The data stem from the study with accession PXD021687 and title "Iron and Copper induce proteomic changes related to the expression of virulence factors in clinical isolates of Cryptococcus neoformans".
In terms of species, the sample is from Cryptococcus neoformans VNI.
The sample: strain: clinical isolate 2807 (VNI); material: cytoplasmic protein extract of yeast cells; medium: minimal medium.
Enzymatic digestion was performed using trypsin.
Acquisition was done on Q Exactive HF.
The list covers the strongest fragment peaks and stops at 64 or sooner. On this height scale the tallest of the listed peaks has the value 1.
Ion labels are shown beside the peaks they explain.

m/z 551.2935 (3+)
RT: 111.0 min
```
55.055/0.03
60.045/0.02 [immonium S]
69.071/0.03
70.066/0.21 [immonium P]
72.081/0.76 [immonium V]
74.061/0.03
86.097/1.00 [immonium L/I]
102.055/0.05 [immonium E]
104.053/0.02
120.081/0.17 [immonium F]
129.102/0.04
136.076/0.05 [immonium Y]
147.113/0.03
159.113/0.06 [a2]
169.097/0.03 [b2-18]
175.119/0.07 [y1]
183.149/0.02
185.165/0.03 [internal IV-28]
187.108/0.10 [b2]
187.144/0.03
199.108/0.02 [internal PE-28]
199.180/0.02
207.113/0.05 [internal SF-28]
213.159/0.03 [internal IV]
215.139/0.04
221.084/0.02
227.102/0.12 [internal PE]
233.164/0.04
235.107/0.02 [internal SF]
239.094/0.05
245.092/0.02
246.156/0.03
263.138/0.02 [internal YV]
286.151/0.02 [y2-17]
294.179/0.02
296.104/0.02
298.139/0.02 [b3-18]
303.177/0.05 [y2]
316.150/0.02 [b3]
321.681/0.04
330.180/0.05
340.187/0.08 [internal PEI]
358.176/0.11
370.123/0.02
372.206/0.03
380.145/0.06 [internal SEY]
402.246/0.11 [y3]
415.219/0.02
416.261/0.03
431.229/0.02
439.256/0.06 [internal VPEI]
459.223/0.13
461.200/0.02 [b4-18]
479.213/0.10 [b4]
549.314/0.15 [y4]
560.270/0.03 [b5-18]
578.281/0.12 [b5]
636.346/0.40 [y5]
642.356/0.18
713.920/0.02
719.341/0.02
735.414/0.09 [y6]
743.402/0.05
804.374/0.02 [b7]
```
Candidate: VSEYVPEIVSFVQR
Posterior probability: 99%
Other candidates: nothing close
Modified residues: none
Formula: C76H118N18O23
Calculated mass: 1650.8617 Da
Bond coverage: 11 of 13
From protein: cysteine--tRNA ligase (CNAG_06713, J9VI65)
Residues: 299-312
Protein's organism: Cryptococcus neoformans
Neutral mass: 1650.859 Da
Order taken from the database: V1-S2, P6-E7